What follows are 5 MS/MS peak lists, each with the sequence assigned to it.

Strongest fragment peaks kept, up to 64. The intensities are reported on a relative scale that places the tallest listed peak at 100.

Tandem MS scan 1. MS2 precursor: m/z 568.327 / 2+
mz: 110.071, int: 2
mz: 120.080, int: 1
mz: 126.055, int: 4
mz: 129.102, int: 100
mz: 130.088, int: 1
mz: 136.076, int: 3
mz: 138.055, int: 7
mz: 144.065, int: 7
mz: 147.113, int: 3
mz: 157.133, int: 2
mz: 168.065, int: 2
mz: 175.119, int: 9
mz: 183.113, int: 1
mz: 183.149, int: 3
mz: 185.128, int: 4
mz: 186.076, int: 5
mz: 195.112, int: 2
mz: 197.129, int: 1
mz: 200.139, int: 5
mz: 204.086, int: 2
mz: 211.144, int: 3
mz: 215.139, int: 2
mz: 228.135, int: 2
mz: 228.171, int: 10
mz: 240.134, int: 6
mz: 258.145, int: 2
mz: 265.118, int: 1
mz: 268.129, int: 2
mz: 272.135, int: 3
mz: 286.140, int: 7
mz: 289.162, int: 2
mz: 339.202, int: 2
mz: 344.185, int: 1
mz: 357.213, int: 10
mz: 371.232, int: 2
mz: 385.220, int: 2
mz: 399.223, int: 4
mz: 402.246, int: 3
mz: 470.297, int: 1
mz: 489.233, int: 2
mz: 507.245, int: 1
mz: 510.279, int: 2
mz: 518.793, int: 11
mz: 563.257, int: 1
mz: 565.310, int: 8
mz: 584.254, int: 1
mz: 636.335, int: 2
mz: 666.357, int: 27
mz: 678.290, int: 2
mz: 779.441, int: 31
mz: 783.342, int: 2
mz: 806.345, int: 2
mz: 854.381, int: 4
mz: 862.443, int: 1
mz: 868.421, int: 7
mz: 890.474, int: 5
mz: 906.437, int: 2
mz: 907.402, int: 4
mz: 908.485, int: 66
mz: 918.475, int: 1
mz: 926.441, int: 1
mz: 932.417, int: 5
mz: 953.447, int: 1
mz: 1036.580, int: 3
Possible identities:
1. VKEITYINR (99%)
Bond coverage: 8 of 8
Measured neutral mass: 1134.639 Da
Matched peaks:
mz: 110.071, int: 2 (none)
mz: 120.080, int: 1 (none)
mz: 126.055, int: 4 (none)
mz: 129.102, int: 100 (none)
mz: 130.088, int: 1 (none)
mz: 136.076, int: 3 (immonium Y)
mz: 138.055, int: 7 (none)
mz: 144.065, int: 7 (none)
mz: 147.113, int: 3 (none)
mz: 157.133, int: 2 (none)
mz: 168.065, int: 2 (none)
mz: 175.119, int: 9 (y1+)
mz: 183.113, int: 1 (none)
mz: 183.149, int: 3 (none)
mz: 185.128, int: 4 (none)
mz: 186.076, int: 5 (none)
mz: 195.112, int: 2 (none)
mz: 197.129, int: 1 (int(IT-H2O))
mz: 200.139, int: 5 (int(IN-CO))
mz: 204.086, int: 2 (none)
mz: 211.144, int: 3 (b2-NH3+)
mz: 215.139, int: 2 (int(IT))
mz: 228.135, int: 2 (int(IN))
mz: 228.171, int: 10 (b2+)
mz: 240.134, int: 6 (int(KE-H2O))
mz: 258.145, int: 2 (int(KE))
mz: 265.118, int: 1 (int(TY))
mz: 268.129, int: 2 (none)
mz: 272.135, int: 3 (y2-NH3+)
mz: 286.140, int: 7 (none)
mz: 289.162, int: 2 (y2+)
mz: 339.202, int: 2 (b3-H2O+)
mz: 344.185, int: 1 (int(EIT))
mz: 357.213, int: 10 (b3+)
mz: 371.232, int: 2 (int(KEI))
mz: 385.220, int: 2 (y3-NH3+)
mz: 399.223, int: 4 (none)
mz: 402.246, int: 3 (y3+)
mz: 470.297, int: 1 (b4+)
mz: 489.233, int: 2 (none)
mz: 507.245, int: 1 (int(EITY))
mz: 510.279, int: 2 (y8-NH3++)
mz: 518.793, int: 11 (y8++)
mz: 563.257, int: 1 (none)
mz: 565.310, int: 8 (y4+)
mz: 584.254, int: 1 (none)
mz: 636.335, int: 2 (none)
mz: 666.357, int: 27 (y5+)
mz: 678.290, int: 2 (none)
mz: 779.441, int: 31 (y6+)
mz: 783.342, int: 2 (none)
mz: 806.345, int: 2 (none)
mz: 854.381, int: 4 (none)
mz: 862.443, int: 1 (none)
mz: 868.421, int: 7 (none)
mz: 890.474, int: 5 (y7-H2O+)
mz: 906.437, int: 2 (none)
mz: 907.402, int: 4 (none)
mz: 908.485, int: 66 (y7+)
mz: 918.475, int: 1 (none)
mz: 926.441, int: 1 (none)
mz: 932.417, int: 5 (none)
mz: 953.447, int: 1 (none)
mz: 1036.580, int: 3 (y8+)

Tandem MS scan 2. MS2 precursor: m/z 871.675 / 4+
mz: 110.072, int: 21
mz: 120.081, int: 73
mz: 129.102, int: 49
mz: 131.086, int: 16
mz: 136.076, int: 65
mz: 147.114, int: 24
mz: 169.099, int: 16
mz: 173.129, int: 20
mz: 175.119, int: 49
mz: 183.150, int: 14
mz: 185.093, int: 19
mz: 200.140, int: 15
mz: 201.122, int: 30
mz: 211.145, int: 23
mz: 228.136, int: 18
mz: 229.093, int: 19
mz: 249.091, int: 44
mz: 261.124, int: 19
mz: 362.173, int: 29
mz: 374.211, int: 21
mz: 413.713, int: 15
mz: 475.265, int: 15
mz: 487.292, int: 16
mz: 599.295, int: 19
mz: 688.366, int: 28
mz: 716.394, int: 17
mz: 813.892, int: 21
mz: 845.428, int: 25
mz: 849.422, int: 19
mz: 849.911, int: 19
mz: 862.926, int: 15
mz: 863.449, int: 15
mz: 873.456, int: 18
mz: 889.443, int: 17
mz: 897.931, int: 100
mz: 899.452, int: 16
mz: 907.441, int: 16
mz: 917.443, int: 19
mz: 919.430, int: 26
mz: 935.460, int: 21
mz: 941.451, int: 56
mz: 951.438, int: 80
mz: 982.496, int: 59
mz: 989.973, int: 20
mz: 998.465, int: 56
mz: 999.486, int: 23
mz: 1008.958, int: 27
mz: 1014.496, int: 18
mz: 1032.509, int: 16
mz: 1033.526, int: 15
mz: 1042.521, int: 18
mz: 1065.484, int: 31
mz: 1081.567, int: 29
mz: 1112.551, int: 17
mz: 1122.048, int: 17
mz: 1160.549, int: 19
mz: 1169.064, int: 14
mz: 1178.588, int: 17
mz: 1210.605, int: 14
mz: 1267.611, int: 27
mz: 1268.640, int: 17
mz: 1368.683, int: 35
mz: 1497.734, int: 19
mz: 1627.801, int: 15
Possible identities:
1. M(ox)TLLNVC(cam)SLVNNLNSPAEETGEVHEEELVAR (99%)
Bond coverage: 18 of 30
Measured neutral mass: 3482.671 Da
Matched peaks:
mz: 110.072, int: 21 (immonium H)
mz: 120.081, int: 73 (none)
mz: 129.102, int: 49 (none)
mz: 131.086, int: 16 (none)
mz: 136.076, int: 65 (none)
mz: 147.114, int: 24 (none)
mz: 169.099, int: 16 (none)
mz: 173.129, int: 20 (none)
mz: 175.119, int: 49 (y1+)
mz: 183.150, int: 14 (none)
mz: 185.093, int: 19 (b2-CH4SO+)
mz: 200.140, int: 15 (none)
mz: 201.122, int: 30 (none)
mz: 211.145, int: 23 (none)
mz: 228.136, int: 18 (none)
mz: 229.093, int: 19 (none)
mz: 249.091, int: 44 (b2+)
mz: 261.124, int: 19 (none)
mz: 362.173, int: 29 (b3+)
mz: 374.211, int: 21 (none)
mz: 413.713, int: 15 (none)
mz: 475.265, int: 15 (b4+)
mz: 487.292, int: 16 (none)
mz: 599.295, int: 19 (none)
mz: 688.366, int: 28 (b6+)
mz: 716.394, int: 17 (y6+)
mz: 813.892, int: 21 (y14++)
mz: 845.428, int: 25 (y7+)
mz: 849.422, int: 19 (none)
mz: 849.911, int: 19 (none)
mz: 862.926, int: 15 (none)
mz: 863.449, int: 15 (none)
mz: 873.456, int: 18 (none)
mz: 889.443, int: 17 (none)
mz: 897.931, int: 100 (y16++)
mz: 899.452, int: 16 (none)
mz: 907.441, int: 16 (none)
mz: 917.443, int: 19 (none)
mz: 919.430, int: 26 (none)
mz: 935.460, int: 21 (none)
mz: 941.451, int: 56 (y17++)
mz: 951.438, int: 80 (none)
mz: 982.496, int: 59 (y8+)
mz: 989.973, int: 20 (none)
mz: 998.465, int: 56 (y18++)
mz: 999.486, int: 23 (none)
mz: 1008.958, int: 27 (none)
mz: 1014.496, int: 18 (none)
mz: 1032.509, int: 16 (none)
mz: 1033.526, int: 15 (none)
mz: 1042.521, int: 18 (none)
mz: 1065.484, int: 31 (none)
mz: 1081.567, int: 29 (y9+)
mz: 1112.551, int: 17 (none)
mz: 1122.048, int: 17 (none)
mz: 1160.549, int: 19 (y21-NH3++)
mz: 1169.064, int: 14 (y21++)
mz: 1178.588, int: 17 (none)
mz: 1210.605, int: 14 (y10+)
mz: 1267.611, int: 27 (y11+)
mz: 1268.640, int: 17 (none)
mz: 1368.683, int: 35 (y12+)
mz: 1497.734, int: 19 (y13+)
mz: 1627.801, int: 15 (none)

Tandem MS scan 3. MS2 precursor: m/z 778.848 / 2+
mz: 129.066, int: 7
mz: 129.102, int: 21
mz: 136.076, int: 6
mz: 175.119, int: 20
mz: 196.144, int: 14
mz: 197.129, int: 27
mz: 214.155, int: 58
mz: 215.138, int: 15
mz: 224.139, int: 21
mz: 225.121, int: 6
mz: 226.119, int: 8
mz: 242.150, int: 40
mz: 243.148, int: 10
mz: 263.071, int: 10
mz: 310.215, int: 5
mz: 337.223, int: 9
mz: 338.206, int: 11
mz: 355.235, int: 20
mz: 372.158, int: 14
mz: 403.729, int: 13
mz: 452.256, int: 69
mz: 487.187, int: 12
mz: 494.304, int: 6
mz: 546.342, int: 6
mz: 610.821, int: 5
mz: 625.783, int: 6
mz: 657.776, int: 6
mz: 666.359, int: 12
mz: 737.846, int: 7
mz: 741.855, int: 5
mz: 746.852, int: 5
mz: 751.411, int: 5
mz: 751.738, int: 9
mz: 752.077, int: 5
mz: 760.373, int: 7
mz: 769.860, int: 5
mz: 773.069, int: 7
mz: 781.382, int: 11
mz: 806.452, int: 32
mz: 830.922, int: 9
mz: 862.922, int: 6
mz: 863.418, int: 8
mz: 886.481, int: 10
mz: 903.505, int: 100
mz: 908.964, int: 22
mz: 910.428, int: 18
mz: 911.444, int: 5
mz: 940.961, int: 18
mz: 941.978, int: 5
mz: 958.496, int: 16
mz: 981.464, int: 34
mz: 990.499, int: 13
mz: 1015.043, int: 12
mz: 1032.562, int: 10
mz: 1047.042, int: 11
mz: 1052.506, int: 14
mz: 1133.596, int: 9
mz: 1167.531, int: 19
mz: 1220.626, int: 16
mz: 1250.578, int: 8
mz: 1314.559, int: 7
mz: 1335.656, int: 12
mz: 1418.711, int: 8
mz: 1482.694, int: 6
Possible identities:
1. EIM(ox)DAAEDYAKER (99%)
Bond coverage: 8 of 12
Measured neutral mass: 1555.681 Da
Matched peaks:
mz: 129.066, int: 7 (none)
mz: 129.102, int: 21 (none)
mz: 136.076, int: 6 (immonium Y)
mz: 175.119, int: 20 (y1+)
mz: 196.144, int: 14 (none)
mz: 197.129, int: 27 (none)
mz: 214.155, int: 58 (none)
mz: 215.138, int: 15 (a2+)
mz: 224.139, int: 21 (none)
mz: 225.121, int: 6 (b2-H2O+)
mz: 226.119, int: 8 (none)
mz: 242.150, int: 40 (none)
mz: 243.148, int: 10 (none)
mz: 263.071, int: 10 (none)
mz: 310.215, int: 5 (none)
mz: 337.223, int: 9 (none)
mz: 338.206, int: 11 (none)
mz: 355.235, int: 20 (none)
mz: 372.158, int: 14 (b3-H2O+)
mz: 403.729, int: 13 (none)
mz: 452.256, int: 69 (none)
mz: 487.187, int: 12 (b4-H2O+)
mz: 494.304, int: 6 (none)
mz: 546.342, int: 6 (none)
mz: 610.821, int: 5 (none)
mz: 625.783, int: 6 (y11-CH4SO++)
mz: 657.776, int: 6 (y11++)
mz: 666.359, int: 12 (y5+)
mz: 737.846, int: 7 (none)
mz: 741.855, int: 5 (none)
mz: 746.852, int: 5 (prec-CH4SO++)
mz: 751.411, int: 5 (none)
mz: 751.738, int: 9 (none)
mz: 752.077, int: 5 (none)
mz: 760.373, int: 7 (none)
mz: 769.860, int: 5 (none)
mz: 773.069, int: 7 (none)
mz: 781.382, int: 11 (y6+)
mz: 806.452, int: 32 (none)
mz: 830.922, int: 9 (none)
mz: 862.922, int: 6 (none)
mz: 863.418, int: 8 (none)
mz: 886.481, int: 10 (none)
mz: 903.505, int: 100 (none)
mz: 908.964, int: 22 (none)
mz: 910.428, int: 18 (y7+)
mz: 911.444, int: 5 (none)
mz: 940.961, int: 18 (none)
mz: 941.978, int: 5 (none)
mz: 958.496, int: 16 (none)
mz: 981.464, int: 34 (y8+)
mz: 990.499, int: 13 (none)
mz: 1015.043, int: 12 (none)
mz: 1032.562, int: 10 (none)
mz: 1047.042, int: 11 (none)
mz: 1052.506, int: 14 (y9+)
mz: 1133.596, int: 9 (none)
mz: 1167.531, int: 19 (y10+)
mz: 1220.626, int: 16 (none)
mz: 1250.578, int: 8 (none)
mz: 1314.559, int: 7 (y11+)
mz: 1335.656, int: 12 (none)
mz: 1418.711, int: 8 (none)
mz: 1482.694, int: 6 (none)

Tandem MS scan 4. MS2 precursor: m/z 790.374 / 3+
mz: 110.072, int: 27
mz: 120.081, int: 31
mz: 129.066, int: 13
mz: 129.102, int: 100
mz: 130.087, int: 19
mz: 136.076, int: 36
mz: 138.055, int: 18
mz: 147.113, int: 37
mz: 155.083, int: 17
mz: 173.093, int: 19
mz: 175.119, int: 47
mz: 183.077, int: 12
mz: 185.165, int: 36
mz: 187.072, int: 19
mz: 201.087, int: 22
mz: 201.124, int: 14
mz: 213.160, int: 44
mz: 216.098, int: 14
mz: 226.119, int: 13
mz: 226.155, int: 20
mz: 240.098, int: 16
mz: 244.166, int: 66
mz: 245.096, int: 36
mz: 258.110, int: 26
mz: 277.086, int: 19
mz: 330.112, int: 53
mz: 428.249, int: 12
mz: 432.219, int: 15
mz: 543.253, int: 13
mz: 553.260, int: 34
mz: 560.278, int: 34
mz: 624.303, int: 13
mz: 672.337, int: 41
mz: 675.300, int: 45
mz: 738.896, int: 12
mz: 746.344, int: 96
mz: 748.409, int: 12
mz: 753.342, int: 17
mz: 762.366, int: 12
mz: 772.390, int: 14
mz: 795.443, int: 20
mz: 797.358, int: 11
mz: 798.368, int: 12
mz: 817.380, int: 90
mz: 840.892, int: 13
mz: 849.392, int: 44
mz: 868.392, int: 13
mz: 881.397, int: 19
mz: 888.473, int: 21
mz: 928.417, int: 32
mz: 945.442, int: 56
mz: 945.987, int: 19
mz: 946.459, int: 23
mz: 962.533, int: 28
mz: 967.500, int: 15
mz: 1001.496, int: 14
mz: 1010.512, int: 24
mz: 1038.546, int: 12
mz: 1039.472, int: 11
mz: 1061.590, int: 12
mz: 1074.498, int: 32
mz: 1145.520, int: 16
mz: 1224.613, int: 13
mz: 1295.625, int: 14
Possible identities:
1. VLSQPM(ox)PPTAGEAEQAADQQER (99%)
Bond coverage: 14 of 21
Measured neutral mass: 2368.100 Da
Matched peaks:
mz: 110.072, int: 27 (none)
mz: 120.081, int: 31 (none)
mz: 129.066, int: 13 (int(AG))
mz: 129.102, int: 100 (none)
mz: 130.087, int: 19 (none)
mz: 136.076, int: 36 (none)
mz: 138.055, int: 18 (none)
mz: 147.113, int: 37 (none)
mz: 155.083, int: 17 (int(TA-H2O))
mz: 173.093, int: 19 (int(TA))
mz: 175.119, int: 47 (y1+)
mz: 183.077, int: 12 (int(EA-H2O))
mz: 185.165, int: 36 (a2+)
mz: 187.072, int: 19 (int(GE))
mz: 201.087, int: 22 (int(EA))
mz: 201.124, int: 14 (int(LS))
mz: 213.160, int: 44 (b2+)
mz: 216.098, int: 14 (int(SQ))
mz: 226.119, int: 13 (int(QP))
mz: 226.155, int: 20 (none)
mz: 240.098, int: 16 (int(EQ-H2O))
mz: 244.166, int: 66 (none)
mz: 245.096, int: 36 (int(PM(ox)))
mz: 258.110, int: 26 (int(EQ))
mz: 277.086, int: 19 (none)
mz: 330.112, int: 53 (none)
mz: 428.249, int: 12 (b4+)
mz: 432.219, int: 15 (y3+)
mz: 543.253, int: 13 (y4-NH3+)
mz: 553.260, int: 34 (int(PPTAGE))
mz: 560.278, int: 34 (y4+)
mz: 624.303, int: 13 (none)
mz: 672.337, int: 41 (b6+)
mz: 675.300, int: 45 (y5+)
mz: 738.896, int: 12 (none)
mz: 746.344, int: 96 (y6+)
mz: 748.409, int: 12 (none)
mz: 753.342, int: 17 (none)
mz: 762.366, int: 12 (none)
mz: 772.390, int: 14 (none)
mz: 795.443, int: 20 (none)
mz: 797.358, int: 11 (none)
mz: 798.368, int: 12 (none)
mz: 817.380, int: 90 (y7+)
mz: 840.892, int: 13 (none)
mz: 849.392, int: 44 (y16++)
mz: 868.392, int: 13 (none)
mz: 881.397, int: 19 (none)
mz: 888.473, int: 21 (none)
mz: 928.417, int: 32 (y8-NH3+)
mz: 945.442, int: 56 (y8+)
mz: 945.987, int: 19 (none)
mz: 946.459, int: 23 (none)
mz: 962.533, int: 28 (none)
mz: 967.500, int: 15 (b9+)
mz: 1001.496, int: 14 (none)
mz: 1010.512, int: 24 (none)
mz: 1038.546, int: 12 (b10+)
mz: 1039.472, int: 11 (none)
mz: 1061.590, int: 12 (none)
mz: 1074.498, int: 32 (y9+)
mz: 1145.520, int: 16 (y10+)
mz: 1224.613, int: 13 (b12+)
mz: 1295.625, int: 14 (b13+)

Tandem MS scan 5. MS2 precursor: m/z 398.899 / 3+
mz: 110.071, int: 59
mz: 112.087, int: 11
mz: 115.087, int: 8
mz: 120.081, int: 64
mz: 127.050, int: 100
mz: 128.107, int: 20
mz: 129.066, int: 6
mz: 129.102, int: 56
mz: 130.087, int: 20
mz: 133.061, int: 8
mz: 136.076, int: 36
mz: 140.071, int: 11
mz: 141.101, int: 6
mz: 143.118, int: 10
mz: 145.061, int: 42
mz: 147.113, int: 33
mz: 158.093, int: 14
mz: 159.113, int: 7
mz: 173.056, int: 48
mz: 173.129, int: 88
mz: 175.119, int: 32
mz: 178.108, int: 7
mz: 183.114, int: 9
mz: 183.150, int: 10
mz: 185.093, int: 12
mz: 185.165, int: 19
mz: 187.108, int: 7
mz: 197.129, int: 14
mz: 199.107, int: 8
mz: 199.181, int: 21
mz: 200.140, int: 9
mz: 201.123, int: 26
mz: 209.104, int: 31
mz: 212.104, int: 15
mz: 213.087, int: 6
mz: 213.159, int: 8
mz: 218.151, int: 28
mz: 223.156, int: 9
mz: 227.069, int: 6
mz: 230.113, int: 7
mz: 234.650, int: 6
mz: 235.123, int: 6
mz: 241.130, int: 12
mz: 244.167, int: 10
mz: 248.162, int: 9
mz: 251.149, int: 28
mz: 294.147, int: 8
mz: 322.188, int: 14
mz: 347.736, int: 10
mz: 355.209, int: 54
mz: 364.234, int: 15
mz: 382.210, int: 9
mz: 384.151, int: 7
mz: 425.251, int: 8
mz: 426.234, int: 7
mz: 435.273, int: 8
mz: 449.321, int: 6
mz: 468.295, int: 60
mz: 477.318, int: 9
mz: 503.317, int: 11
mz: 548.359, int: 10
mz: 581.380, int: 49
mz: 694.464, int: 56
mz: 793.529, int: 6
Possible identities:
1. GDQTVLILHAK (99%)
Bond coverage: 8 of 10
Measured neutral mass: 1193.675 Da
Matched peaks:
mz: 110.071, int: 59 (immonium H)
mz: 112.087, int: 11 (none)
mz: 115.087, int: 8 (none)
mz: 120.081, int: 64 (none)
mz: 127.050, int: 100 (none)
mz: 128.107, int: 20 (none)
mz: 129.066, int: 6 (none)
mz: 129.102, int: 56 (y1-H2O+)
mz: 130.087, int: 20 (y1-NH3+)
mz: 133.061, int: 8 (none)
mz: 136.076, int: 36 (none)
mz: 140.071, int: 11 (none)
mz: 141.101, int: 6 (none)
mz: 143.118, int: 10 (none)
mz: 145.061, int: 42 (a2+)
mz: 147.113, int: 33 (y1+)
mz: 158.093, int: 14 (none)
mz: 159.113, int: 7 (none)
mz: 173.056, int: 48 (b2+)
mz: 173.129, int: 88 (none)
mz: 175.119, int: 32 (none)
mz: 178.108, int: 7 (y3++)
mz: 183.114, int: 9 (none)
mz: 183.150, int: 10 (none)
mz: 185.093, int: 12 (none)
mz: 185.165, int: 19 (none)
mz: 187.108, int: 7 (none)
mz: 197.129, int: 14 (none)
mz: 199.107, int: 8 (none)
mz: 199.181, int: 21 (none)
mz: 200.140, int: 9 (y2-H2O+)
mz: 201.123, int: 26 (y2-NH3+)
mz: 209.104, int: 31 (none)
mz: 212.104, int: 15 (none)
mz: 213.087, int: 6 (none)
mz: 213.159, int: 8 (none)
mz: 218.151, int: 28 (y2+)
mz: 223.156, int: 9 (none)
mz: 227.069, int: 6 (none)
mz: 230.113, int: 7 (none)
mz: 234.650, int: 6 (y4++)
mz: 235.123, int: 6 (none)
mz: 241.130, int: 12 (none)
mz: 244.167, int: 10 (none)
mz: 248.162, int: 9 (none)
mz: 251.149, int: 28 (none)
mz: 294.147, int: 8 (none)
mz: 322.188, int: 14 (int(LHA))
mz: 347.736, int: 10 (y6++)
mz: 355.209, int: 54 (y3+)
mz: 364.234, int: 15 (int(ILH))
mz: 382.210, int: 9 (none)
mz: 384.151, int: 7 (b4-H2O+)
mz: 425.251, int: 8 (none)
mz: 426.234, int: 7 (none)
mz: 435.273, int: 8 (int(ILHA))
mz: 449.321, int: 6 (none)
mz: 468.295, int: 60 (y4+)
mz: 477.318, int: 9 (int(LILH))
mz: 503.317, int: 11 (none)
mz: 548.359, int: 10 (none)
mz: 581.380, int: 49 (y5+)
mz: 694.464, int: 56 (y6+)
mz: 793.529, int: 6 (y7+)

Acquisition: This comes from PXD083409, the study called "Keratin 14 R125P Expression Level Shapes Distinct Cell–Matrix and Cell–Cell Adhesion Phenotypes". Sample species: Homo sapiens. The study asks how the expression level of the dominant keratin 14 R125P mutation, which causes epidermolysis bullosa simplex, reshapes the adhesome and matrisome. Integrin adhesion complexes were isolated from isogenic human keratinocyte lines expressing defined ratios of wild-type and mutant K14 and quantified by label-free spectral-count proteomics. Experimental condition: material: integrin adhesion complexes from keratinocytes; time: 72 h culture; extract: DTBP-crosslinked integrin adhesion complex isolation, in-gel trypsin digestion. Proteins were digested with trypsin. Note that the instrument was Q Exactive HF.